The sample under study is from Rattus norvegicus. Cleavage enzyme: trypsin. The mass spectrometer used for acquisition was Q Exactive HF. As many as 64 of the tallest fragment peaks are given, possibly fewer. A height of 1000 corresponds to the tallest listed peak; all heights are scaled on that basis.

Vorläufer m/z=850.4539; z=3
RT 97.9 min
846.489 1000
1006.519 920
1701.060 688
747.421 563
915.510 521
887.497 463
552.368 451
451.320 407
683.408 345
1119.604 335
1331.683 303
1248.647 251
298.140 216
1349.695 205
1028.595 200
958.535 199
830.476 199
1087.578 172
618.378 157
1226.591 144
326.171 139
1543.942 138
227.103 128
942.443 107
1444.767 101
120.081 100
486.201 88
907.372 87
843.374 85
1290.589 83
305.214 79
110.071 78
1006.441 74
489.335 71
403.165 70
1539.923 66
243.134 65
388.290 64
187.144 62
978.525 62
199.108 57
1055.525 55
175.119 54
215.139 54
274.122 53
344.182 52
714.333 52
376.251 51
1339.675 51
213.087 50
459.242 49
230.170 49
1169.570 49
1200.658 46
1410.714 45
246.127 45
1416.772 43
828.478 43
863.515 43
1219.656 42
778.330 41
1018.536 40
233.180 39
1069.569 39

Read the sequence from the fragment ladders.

Precursor (3+) at m/z 850.4539: neutral mass 2548.340 Da.

Reading from the C-terminal end, the y series starts at water plus a proton (19.018):
y1 451.320: +432.302 = K(+304.21)
y2 552.368: +101.048 = T
y3 683.408: +131.040 = M
y4 830.476: +147.068 = F
y5 887.497: +57.021 = G
y6 958.535: +71.038 = A
y7 1087.578: +129.043 = E
y8 1200.658: +113.080 = L/I
Subtract the last y ion from the whole peptide (MH+): 1348.69 = an unresolved gap

b series, N-terminal end first, starting from the mass of a proton (1.007):
b1 376.251: +375.244 = A with the terminal +304.21
b2 489.335: +113.084 = L/I
b3 618.378: +129.043 = E
b4 747.421: +129.043 = E
b5 846.489: +99.068 = V
b6 1006.519: +160.030 = C(+57.02)
b7 1119.604: +113.085 = L/I
b8 1248.647: +129.043 = E
b9 1349.695: +101.048 = T

The assignment is [TMTpro]-ALEEVC[Carbamidomethyl]IETIEAGFMTK[TMTpro], and calculation gives its mass as 2548.341 Da. The mass differences alone cannot distinguish L from I.

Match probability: 0.99
Peaks accounted for: b5 (846.49), b6 (1006.52), b4 (747.42), y5 (887.50), y2 (552.37), y1 (451.32), y3 (683.41), b7 (1119.60), b9-H2O (1331.68), b8 (1248.65), b9 (1349.70), y6 (958.54), y4 (830.48), y7 (1087.58), b3 (618.38), internal IET-H2O (326.17), b10-H2O (1444.77), imm. F (120.08), cleaved tag (305.21), b2 (489.34), internal C[Carbamidomethyl]IE (403.17), internal LE (243.13), internal TI-CO (187.14), a6 (978.53), internal TI (215.14), internal C[Carbamidomethyl]I (274.12), internal IET (344.18), b1 (376.25), y8 (1200.66), internal C[Carbamidomethyl]I-CO (246.13), b5-H2O (828.48), y7-H2O (1069.57)